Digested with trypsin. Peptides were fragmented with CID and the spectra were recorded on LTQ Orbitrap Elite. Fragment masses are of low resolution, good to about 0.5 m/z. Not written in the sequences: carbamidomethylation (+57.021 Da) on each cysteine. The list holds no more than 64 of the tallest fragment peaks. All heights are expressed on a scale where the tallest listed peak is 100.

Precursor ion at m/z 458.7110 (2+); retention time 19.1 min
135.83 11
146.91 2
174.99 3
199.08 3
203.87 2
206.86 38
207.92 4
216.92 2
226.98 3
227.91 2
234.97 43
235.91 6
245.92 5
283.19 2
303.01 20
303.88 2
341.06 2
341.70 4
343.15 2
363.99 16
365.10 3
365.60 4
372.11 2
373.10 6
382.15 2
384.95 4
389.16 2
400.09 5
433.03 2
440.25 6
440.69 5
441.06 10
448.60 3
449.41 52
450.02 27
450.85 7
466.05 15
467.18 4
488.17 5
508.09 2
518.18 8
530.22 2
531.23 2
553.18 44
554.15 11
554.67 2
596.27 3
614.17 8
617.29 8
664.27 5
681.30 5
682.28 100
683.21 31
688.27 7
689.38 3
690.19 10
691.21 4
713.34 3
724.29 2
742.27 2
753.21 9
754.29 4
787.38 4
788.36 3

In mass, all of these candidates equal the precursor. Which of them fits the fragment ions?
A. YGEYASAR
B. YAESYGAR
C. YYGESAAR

Choose B, YAESYGAR. Matches (b and y ions) = 4 for A, 13 for B and 4 for C.

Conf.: almost certain
Fragment ions:
- 174.99: y1
- 206.86: a2
- 234.97: b2
- 245.92: y2
- 303.01: y3
- 363.99: b3
- 365.10: b3+i
- 433.03: b4-H2O
- 449.41: prec-H2O(2+)
- 466.05: y4
- 467.18: y4+i
- 553.18: y5
- 554.15: y5+i
- 614.17: b5
- 682.28: y6
- 683.21: y6+i
- 753.21: y7
- 754.29: y7+i